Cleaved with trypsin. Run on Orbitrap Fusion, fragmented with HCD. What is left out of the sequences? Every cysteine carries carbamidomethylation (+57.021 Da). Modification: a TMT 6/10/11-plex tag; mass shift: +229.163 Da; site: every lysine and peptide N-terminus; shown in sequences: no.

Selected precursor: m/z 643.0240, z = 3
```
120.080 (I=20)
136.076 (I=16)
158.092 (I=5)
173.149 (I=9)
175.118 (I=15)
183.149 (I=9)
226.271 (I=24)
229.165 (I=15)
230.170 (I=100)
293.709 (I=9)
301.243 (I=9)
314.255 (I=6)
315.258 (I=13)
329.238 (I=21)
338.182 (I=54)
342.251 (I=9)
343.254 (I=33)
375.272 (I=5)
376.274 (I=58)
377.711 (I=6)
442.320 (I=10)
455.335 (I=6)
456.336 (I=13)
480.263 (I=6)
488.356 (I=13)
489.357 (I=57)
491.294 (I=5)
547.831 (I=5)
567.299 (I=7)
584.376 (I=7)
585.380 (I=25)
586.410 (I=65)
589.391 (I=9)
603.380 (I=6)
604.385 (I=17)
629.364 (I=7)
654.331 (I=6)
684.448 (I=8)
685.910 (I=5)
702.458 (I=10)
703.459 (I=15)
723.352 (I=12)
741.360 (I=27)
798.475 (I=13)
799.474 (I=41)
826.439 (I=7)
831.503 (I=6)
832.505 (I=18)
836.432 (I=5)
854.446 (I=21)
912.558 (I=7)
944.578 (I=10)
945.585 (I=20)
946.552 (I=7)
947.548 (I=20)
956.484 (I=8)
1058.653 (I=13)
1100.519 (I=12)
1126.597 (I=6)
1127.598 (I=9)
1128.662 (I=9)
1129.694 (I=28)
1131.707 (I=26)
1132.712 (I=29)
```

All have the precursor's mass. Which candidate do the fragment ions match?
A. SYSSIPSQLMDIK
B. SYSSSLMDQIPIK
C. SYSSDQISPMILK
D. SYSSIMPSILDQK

SYSSSLMDQIPIK, listed as B. Matches (b and y ions) = 6 for A, 10 for B, 5 for C and 4 for D.

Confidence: 99%
Marked peaks:
- 136.076: immonium Y
- 230.170: cleaved tag
- 293.709: y3++
- 376.274: y1
- 480.263: b2
- 489.357: y2
- 567.299: b3
- 586.410: y3
- 654.331: b4
- 723.352: b5-H2O
- 741.360: b5
- 836.432: b6-H2O
- 854.446: b6
- 1100.519: b8